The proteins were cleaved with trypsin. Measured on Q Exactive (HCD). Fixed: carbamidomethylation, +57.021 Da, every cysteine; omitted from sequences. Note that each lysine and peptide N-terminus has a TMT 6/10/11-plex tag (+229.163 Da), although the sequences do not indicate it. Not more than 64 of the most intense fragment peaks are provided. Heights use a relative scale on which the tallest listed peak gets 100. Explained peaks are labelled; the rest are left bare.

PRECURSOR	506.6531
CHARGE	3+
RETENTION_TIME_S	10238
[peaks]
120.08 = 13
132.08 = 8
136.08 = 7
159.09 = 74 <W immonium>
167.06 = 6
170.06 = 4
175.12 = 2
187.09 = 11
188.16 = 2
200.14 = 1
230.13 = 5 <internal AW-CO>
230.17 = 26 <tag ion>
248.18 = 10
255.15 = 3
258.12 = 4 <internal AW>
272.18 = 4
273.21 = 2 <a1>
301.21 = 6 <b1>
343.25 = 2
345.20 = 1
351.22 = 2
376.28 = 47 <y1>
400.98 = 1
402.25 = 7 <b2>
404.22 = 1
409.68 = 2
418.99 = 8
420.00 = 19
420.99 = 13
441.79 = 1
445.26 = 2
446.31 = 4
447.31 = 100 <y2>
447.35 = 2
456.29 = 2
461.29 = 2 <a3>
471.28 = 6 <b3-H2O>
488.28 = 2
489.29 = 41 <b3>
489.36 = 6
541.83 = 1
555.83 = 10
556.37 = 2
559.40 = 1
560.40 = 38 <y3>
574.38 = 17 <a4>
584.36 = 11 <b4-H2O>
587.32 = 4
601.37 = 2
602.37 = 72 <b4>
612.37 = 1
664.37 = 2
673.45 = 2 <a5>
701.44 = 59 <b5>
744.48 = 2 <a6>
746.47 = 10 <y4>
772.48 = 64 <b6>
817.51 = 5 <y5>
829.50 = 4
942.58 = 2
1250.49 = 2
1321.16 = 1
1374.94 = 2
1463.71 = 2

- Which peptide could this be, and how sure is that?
  ATSIVAWLAK (almost certain)